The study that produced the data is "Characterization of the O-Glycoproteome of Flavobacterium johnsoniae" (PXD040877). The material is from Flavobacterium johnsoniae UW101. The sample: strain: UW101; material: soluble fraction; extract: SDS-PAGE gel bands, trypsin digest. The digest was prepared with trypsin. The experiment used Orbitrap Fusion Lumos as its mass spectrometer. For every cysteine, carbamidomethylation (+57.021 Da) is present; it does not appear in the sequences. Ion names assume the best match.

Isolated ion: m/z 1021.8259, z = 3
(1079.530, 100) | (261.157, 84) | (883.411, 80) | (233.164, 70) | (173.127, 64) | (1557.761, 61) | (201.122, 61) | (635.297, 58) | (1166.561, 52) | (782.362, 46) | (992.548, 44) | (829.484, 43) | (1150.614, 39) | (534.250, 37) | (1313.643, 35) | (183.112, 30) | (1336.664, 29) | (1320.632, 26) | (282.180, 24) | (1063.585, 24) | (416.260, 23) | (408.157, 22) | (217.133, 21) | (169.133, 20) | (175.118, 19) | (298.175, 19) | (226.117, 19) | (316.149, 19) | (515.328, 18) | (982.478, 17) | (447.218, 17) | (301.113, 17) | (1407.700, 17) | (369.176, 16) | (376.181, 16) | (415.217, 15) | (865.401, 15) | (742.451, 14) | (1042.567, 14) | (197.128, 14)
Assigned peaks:
- y1 +R, 175.118
- y3 +IQ, 416.260
- y4 +V, 515.328
- y6 +NL, 742.451
- y7 +S, 829.484
- y8 +Y, 992.548
- y9 +A, 1063.585
- y10 +S, 1150.614
- y11 +M[+31.9898], 1313.643
- y13 +PF, 1557.761
- b2 +FI, 261.157
- a2, 233.164
- int. PFM[+31.9898], 408.157
What it could be:
- FIVPDRDQVTM[+15.9949]TSPFM[+31.9898]SAYSNLVIQR, 40%
Measured neutral mass: 3062.456 Da